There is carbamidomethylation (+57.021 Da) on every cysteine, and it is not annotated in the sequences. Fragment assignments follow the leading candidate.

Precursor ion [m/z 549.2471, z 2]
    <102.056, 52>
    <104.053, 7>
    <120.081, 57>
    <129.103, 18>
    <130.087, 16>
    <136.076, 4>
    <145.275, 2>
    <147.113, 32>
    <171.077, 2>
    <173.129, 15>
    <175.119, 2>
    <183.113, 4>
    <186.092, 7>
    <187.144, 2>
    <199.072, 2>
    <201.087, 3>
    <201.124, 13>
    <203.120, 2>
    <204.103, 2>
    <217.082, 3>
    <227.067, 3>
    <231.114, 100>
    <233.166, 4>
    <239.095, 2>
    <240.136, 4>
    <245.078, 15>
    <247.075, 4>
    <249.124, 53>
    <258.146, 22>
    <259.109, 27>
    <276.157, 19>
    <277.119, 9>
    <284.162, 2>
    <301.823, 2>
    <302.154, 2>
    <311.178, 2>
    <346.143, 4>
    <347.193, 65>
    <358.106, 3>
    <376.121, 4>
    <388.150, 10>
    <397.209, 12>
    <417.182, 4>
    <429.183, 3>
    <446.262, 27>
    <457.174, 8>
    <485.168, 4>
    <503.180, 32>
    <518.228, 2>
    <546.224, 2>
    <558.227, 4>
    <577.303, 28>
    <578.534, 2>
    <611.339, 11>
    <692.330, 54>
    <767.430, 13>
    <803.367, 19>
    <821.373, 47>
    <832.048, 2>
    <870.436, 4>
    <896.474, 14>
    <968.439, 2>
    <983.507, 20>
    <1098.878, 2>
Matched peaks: y1 +K at 147.113, y2 +E at 276.157, y3 +A at 347.193, y4 +V at 446.262, y5 +M at 577.303, y6 +D at 692.330, y7 +E at 821.373, y8 +F at 968.439, b2 +EF at 277.119, y1-18 at 129.103, y1-17 at 130.087, y2-18 at 258.146, y7-18 at 803.367, b2-18 at 259.109, b3-18 at 388.150, b4-18 at 503.180, a1 at 102.056, a2 at 249.124, internal AE at 201.087, internal ED-28 at 217.082, internal ED-18 at 227.067, internal ED at 245.078, internal DM at 247.075, internal MVA at 302.154, internal DMV at 346.143, internal DMVA at 417.182, M immonium at 104.053, F immonium at 120.081
Candidates, best first:
1) EFEDMVAEK - firm
Molecular formula: C47H72N10O18S | Calculated monoisotopic mass: 1096.4747 Da | Precursor mass error: +4.5 ppm | Intensity explained: 69% | Protein: Large ribosomal subunit protein uL16 (RPL10, P27635) | Species: Homo sapiens | Measured neutral mass: 1096.480 Da | Residues whose order the peaks leave open: none

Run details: Sample species: Homo sapiens. Recorded for this sample: material: cell line. MS/MS fragmentation: HCD.